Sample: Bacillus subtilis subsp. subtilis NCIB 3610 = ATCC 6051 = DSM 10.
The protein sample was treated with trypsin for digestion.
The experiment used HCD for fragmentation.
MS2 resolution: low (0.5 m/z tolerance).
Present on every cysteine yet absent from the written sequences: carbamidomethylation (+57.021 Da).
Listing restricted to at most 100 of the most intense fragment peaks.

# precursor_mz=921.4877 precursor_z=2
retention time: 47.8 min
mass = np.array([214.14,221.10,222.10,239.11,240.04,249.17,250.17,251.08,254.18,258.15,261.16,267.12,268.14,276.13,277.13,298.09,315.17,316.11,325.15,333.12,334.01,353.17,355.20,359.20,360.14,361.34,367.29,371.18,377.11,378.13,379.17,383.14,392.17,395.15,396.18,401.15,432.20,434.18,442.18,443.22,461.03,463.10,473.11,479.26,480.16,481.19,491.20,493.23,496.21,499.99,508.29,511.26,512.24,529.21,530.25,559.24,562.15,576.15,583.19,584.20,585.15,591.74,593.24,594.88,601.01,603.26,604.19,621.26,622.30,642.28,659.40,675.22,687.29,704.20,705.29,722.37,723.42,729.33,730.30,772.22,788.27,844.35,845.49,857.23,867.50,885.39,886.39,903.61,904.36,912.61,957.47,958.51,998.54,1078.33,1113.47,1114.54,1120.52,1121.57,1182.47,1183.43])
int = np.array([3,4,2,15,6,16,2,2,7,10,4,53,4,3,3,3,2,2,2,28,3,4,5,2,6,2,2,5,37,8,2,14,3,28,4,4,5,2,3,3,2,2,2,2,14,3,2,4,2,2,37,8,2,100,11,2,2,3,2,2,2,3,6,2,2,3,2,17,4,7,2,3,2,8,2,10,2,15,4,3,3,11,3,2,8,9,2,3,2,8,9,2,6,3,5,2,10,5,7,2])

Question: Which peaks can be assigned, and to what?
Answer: y2 at 276.13, y3 at 333.12, y4 at 432.20, y5 at 529.21, y6 at 642.28, y7 at 729.33, y8 at 844.35, y9 at 957.47, y10 at 1120.52, b2 at 267.12, b3 at 395.15, b4 at 508.29, b5 at 621.26, b6 at 722.37, b7 at 885.39, b8 at 998.54, b9 at 1113.47, y2-H2O at 258.15, y3-H2O at 315.17, y5-H2O at 511.26, b2-H2O at 249.17, b3-H2O at 377.11, b4-NH3 at 491.20, b5-H2O at 603.26, b6-H2O at 704.20, b10-H2O at 1182.47, a2 at 239.11, a4 at 480.16, a5 at 593.24, prec-H2O++ at 912.61, b3 13C at 396.18, y5 13C at 530.25, b5 13C at 622.30, b6 13C at 723.42, y7 13C at 730.30, y8 13C at 845.49, b7 13C at 886.39, y9 13C at 958.51, b9 13C at 1114.54, y10 13C at 1121.57

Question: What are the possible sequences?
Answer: HEQILTYIDSLPVGEK
Confidence: 99%
Competing matches: none